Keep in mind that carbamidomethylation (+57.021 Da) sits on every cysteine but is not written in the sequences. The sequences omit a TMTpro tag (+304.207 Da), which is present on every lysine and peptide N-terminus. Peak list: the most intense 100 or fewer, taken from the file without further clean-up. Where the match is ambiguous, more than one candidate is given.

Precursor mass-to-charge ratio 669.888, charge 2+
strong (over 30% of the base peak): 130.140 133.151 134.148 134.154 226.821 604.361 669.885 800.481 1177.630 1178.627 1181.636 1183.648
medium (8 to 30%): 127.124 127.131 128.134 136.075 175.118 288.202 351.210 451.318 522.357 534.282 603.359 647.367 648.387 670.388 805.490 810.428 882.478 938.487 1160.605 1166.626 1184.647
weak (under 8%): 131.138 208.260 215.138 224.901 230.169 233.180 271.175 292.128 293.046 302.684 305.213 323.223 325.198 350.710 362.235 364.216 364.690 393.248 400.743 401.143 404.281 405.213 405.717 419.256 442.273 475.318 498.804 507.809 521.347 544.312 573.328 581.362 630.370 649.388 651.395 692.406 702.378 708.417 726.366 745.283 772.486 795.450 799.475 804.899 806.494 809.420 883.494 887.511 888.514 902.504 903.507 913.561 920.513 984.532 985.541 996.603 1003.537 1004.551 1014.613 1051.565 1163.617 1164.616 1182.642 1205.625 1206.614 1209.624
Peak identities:
  127.124 tag reporter
  127.131 tag reporter
  128.134 tag reporter
  130.140 tag reporter
  131.138 tag reporter
  133.151 tag reporter
  134.148 tag reporter
  134.154 tag reporter
  136.075 imm Y
  175.118 y1
  271.175 y2-NH3
  288.202 y2
  305.213 whole tag
  405.213 int. IYQ
  419.256 b1
  534.282 b2
  647.367 b3
  669.885 precursor++
  670.388 precursor++ M+1
  692.406 y5
  805.490 y6
  806.494 y6 M+1
  810.428 b4
  902.504 y7-H2O
  920.513 y7
  938.487 b5
  1051.565 b6
Rank 1: NDIYQLLR (99%)
Modified residues: only the fixed ones | Chemical formula: C54[13C]7H100N14[15N]2O17 | Calculated monoisotopic mass: 1337.7628 Da | Intensity explained: 46% | Order not shown by the fragments: none

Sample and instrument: The protease here was trypsin. Which instrument? Orbitrap Fusion Lumos.